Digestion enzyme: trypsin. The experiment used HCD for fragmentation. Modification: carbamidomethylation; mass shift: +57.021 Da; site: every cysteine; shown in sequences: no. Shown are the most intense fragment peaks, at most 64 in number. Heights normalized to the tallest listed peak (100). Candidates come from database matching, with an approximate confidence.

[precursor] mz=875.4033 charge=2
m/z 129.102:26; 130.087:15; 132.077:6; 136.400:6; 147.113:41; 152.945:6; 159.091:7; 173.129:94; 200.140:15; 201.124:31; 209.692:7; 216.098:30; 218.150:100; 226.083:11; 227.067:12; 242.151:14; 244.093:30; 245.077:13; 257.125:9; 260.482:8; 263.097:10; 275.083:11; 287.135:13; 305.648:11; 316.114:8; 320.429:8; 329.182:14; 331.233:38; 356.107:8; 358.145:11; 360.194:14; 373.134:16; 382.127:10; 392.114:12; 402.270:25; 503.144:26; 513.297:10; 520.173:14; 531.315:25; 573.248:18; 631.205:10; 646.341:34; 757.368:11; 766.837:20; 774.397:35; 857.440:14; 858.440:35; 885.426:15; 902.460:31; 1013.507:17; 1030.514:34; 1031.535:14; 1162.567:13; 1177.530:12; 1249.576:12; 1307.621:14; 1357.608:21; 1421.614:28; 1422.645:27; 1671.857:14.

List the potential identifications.
1. SLQDEM[Oxidation]QQQDEAIAK | 0.99

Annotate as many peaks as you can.
y2: 218.150
a2: 173.129
y1: 147.113
y3: 331.233
y7: 774.397
y6: 646.341
y9: 1030.514
y8: 902.460
b2: 201.124
internal QD: 244.093
internal QD-CO: 216.098
y12: 1421.614
y1-H2O: 129.102
y5: 531.315
y4: 402.270
y13-NH3²⁺: 766.837
b5: 573.248
internal QDE: 373.134
y8-NH3: 885.426
y1-NH3: 130.087
y2-H2O: 200.140
internal QDEM[Oxidation]: 520.173
b3: 329.182
internal LQ: 242.151
internal DE: 245.077
internal DEM[Oxidation]: 392.114
internal DE-H2O: 227.067
y7-NH3: 757.368
y5-H2O: 513.297
internal QQ: 257.125
internal DEA: 316.114

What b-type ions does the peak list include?
b2, b3 and b5.